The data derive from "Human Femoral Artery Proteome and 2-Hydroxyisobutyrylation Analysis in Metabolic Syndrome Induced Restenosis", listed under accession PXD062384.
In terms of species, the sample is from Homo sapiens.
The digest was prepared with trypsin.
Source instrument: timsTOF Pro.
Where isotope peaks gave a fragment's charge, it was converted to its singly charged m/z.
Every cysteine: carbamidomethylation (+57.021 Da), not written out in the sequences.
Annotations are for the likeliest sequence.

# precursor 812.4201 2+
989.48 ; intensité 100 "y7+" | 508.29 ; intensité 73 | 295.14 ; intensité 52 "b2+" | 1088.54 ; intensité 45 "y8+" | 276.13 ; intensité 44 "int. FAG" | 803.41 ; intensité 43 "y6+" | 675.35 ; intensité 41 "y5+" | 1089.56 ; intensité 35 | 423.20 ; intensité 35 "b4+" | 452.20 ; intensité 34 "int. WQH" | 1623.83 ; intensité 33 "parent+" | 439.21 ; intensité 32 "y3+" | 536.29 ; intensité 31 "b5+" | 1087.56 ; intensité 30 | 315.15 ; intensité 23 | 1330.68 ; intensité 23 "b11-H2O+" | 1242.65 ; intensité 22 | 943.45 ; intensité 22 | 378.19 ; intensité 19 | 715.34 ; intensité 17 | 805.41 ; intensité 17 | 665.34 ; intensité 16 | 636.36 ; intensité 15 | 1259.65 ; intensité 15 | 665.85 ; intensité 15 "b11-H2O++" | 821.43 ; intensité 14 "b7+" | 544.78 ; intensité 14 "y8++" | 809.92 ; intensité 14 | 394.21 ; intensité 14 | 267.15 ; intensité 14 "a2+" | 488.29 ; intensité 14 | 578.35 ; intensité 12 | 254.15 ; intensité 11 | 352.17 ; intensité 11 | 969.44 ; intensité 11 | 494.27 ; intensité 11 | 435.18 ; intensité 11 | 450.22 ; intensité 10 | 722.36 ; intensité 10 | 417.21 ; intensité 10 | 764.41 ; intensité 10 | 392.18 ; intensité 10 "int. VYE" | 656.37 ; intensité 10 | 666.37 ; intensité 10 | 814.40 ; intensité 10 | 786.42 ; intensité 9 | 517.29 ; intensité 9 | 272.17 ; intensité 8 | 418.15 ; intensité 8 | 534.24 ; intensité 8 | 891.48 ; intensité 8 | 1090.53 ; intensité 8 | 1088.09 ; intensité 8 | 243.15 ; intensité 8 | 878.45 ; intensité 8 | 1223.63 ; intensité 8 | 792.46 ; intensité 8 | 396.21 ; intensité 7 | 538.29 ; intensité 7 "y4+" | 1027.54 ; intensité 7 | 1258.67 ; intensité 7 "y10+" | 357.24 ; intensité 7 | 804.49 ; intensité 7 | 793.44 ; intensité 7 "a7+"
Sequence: FFAGIVWQHVYEK [very strong]
Molecular formula: C81H110N18O18; Theoretical neutral mass: 1622.8245 Da; Precursor error: +0.7 ppm; Share of listed intensity explained: 50%; Bonds covered: 9 of 12; Organism: Homo sapiens; Residues whose order the peaks leave open: Y11-K13